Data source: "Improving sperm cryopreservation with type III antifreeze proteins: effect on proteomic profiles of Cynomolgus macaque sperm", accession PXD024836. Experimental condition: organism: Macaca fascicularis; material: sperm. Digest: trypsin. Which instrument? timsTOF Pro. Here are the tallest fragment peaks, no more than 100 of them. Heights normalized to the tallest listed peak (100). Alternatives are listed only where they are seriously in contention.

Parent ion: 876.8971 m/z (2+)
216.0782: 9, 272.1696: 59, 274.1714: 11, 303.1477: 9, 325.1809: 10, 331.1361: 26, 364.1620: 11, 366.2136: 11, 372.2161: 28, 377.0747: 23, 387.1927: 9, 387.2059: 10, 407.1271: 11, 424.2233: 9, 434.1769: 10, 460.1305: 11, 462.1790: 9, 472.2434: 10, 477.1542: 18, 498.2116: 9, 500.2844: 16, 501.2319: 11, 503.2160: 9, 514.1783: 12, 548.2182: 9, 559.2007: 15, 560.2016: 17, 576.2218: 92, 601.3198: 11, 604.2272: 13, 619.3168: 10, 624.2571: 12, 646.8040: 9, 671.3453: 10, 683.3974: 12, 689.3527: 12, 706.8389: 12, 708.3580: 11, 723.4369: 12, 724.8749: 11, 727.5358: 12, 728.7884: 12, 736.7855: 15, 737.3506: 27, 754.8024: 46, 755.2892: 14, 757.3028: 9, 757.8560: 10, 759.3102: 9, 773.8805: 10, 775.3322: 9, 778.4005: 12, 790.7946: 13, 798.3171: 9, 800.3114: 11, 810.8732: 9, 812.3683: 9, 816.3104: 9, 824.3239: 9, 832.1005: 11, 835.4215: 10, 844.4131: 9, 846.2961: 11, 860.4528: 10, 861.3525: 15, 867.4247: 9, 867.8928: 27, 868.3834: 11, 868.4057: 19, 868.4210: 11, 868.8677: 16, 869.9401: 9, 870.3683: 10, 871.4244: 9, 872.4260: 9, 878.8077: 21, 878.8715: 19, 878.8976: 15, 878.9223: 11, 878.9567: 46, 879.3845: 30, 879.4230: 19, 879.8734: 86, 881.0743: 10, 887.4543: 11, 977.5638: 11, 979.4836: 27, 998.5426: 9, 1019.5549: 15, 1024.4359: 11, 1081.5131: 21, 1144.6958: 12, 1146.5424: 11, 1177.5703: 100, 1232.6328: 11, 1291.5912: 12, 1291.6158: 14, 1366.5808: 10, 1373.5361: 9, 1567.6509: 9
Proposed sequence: VAC(cam)MNPTSGSFTIDPR [0.99]
Modified residues: carbamidomethylation on C3 | Elemental formula: C73H117N21O25S2 | Calculated mass: 1751.7971 Da | Precursor error: -9.9 ppm | Explained intensity: 29% | Residues the ladder does not order: V1-C3, P6-T7, S10-F11, P15-R16
Matched peaks: y11 1177.5703, b5 576.2218, y2 272.1696, prec-18^2 867.8928, y9 979.4836, b3 331.1361, internal-AC(cam)MN 477.1542, y4 500.2844, b5-17 559.2007, b8 861.3525, y12 1291.6158, y5 601.3198, prec-17^2 868.3834, y7 835.4215, y3 387.1927, b4 462.1790, a3 303.1477, b7-17 757.3028